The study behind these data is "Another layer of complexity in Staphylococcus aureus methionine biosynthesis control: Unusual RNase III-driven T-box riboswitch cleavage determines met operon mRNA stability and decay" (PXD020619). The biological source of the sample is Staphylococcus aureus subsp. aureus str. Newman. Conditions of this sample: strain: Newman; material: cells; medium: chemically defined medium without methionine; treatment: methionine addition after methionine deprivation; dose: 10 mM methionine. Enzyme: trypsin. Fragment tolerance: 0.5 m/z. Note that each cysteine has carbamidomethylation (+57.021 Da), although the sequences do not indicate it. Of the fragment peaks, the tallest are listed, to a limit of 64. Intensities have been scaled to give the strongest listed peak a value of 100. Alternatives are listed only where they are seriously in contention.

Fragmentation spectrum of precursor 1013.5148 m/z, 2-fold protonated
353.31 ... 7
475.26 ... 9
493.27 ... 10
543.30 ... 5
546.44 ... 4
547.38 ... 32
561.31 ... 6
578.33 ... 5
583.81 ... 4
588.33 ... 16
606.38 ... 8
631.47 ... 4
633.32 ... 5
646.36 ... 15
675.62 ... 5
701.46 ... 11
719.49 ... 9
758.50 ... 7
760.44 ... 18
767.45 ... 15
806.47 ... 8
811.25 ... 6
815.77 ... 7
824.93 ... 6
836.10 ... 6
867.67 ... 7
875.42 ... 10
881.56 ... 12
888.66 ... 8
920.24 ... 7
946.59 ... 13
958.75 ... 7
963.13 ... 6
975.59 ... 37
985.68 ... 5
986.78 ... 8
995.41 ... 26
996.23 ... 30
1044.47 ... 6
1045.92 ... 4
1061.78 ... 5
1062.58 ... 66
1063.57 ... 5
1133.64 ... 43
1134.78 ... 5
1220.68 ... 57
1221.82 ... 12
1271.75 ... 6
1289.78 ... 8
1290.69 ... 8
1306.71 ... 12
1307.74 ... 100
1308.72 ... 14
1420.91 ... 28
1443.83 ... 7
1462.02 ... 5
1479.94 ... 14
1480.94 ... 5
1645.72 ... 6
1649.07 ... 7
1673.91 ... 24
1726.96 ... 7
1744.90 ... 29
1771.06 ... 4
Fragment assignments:
353.31,y3
547.38,y5
646.36,y6
760.44,y7
888.66,y8
975.59,y9
1062.58,y10
1133.64,y11
1220.68,y12
1307.74,y13
1420.91,y14
767.45,y15++
824.93,y16++
881.56,y17++
963.13,y18++
493.27,b4
606.38,b5
719.49,b6
806.47,b7
1479.94,b14
1673.91,b16
1744.90,b17
1289.78,y13-H2O
1290.69,y13-NH3
758.50,y15-H2O++
475.26,b4-H2O
588.33,b5-H2O
701.46,b6-H2O
875.42,b8-H2O
946.59,b9-H2O
1726.96,b17-H2O
578.33,a5
1063.57,y10 iso1
1134.78,y11 iso1
1221.82,y12 iso1
1308.72,y13 iso1
1480.94,b14 iso1
Top candidate: TYIDLLSSASSQNVGHAPR[+10.0083] 99%
Mods: a heavy SILAC label on R19
Explained intensity: 77%
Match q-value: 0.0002
Species: Staphylococcus aureus
Precursor neutral mass: 2025.015 Da
Order taken from the database: G15-H16, P18-R19